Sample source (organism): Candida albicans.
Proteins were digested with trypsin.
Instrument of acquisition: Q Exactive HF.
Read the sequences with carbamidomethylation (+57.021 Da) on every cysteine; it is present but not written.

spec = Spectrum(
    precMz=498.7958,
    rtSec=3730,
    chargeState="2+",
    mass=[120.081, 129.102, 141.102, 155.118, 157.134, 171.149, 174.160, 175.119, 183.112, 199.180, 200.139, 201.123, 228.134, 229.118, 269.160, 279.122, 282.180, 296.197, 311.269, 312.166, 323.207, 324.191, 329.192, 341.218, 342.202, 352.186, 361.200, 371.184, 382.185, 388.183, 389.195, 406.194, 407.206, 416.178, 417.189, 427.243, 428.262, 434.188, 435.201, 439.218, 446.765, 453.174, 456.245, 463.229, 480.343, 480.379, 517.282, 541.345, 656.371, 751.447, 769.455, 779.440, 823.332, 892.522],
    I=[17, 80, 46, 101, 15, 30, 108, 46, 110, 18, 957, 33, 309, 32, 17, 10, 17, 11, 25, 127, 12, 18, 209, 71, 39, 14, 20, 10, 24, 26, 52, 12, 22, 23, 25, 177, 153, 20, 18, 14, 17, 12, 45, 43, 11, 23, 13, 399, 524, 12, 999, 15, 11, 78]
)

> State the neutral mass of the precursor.
995.577 Da, from (m/z − 1.00728) × 2.

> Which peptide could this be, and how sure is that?
NILDIVPGR
Est. probability: 0.99
Lower-ranked matches: none found

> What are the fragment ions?
175.119 (y1), 329.192 (y3), 428.262 (y4), 541.345 (y5), 656.371 (y6), 769.455 (y7), 228.134 (b2), 341.218 (b3), 456.245 (b4), 312.166 (y3-17), 751.447 (y7-18), 323.207 (b3-18), 324.191 (b3-17), 439.218 (b4-17), 200.139 (a2), 201.123 (internal-LD-28), 229.118 (internal-LD), 342.202 (internal-ILD)

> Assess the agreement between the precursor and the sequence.
The calculated value is m/z 498.7955, and the resulting error is +0.7 ppm.

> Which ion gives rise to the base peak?
The m/z 769.455 peak is y7, meaning the last 7 residues (LDIVPGR), charge 1+.

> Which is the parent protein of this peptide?
Transaldolase (TAL1, Q5A017), residues 86 to 94.

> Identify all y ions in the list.
y1, y3, y4, y5, y6 and y7.